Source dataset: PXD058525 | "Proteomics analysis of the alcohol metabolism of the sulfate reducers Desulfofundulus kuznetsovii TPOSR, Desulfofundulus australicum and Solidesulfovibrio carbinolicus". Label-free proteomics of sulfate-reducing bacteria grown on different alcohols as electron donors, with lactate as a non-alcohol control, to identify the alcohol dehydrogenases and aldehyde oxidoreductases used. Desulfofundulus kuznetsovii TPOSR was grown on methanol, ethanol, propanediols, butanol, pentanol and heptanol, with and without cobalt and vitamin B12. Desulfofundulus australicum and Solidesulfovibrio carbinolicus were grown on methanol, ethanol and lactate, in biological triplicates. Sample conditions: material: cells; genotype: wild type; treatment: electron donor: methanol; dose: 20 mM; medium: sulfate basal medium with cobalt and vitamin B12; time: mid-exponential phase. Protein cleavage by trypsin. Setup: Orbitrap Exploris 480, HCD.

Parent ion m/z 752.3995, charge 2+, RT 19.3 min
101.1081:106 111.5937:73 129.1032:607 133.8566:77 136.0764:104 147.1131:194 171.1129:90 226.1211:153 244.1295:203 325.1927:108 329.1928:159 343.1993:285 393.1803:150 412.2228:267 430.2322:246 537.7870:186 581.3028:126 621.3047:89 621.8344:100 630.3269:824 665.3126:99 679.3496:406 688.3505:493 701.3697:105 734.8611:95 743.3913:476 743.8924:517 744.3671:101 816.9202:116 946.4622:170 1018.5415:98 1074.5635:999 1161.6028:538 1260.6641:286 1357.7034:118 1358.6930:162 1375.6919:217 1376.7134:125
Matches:
  KDVSPSIIRDMDK, probability 0.99
Modified residues: none
Chemical formula: C63H110N18O22S
Error: +5.4 ppm
Matched intensity: 73%
Bonds covered: 7 of 12
Source protein: NADH:ubiquinone oxidoreductase (C3Y92_00840, A0A4V0YQC9)
Order not fixed by the main ion series: P5-D10
Identified fragments:
y1 147.1131
y3 393.1803
y9 1074.5635
y9++ 537.7870
y10 1161.6028
y10++ 581.3028
y11 1260.6641
y12 1375.6919
y12++ 688.3505
b2 244.1295
b3 343.1993
b4 430.2322
b11++ 621.8344
b12 1357.7034
b12++ 679.3496
y1-H2O 129.1032
b2-H2O 226.1211
b3-H2O 325.1927
b4-H2O 412.2228
a1 101.1081
parent-H2O++ 743.3913
parent-NH3++ 743.8924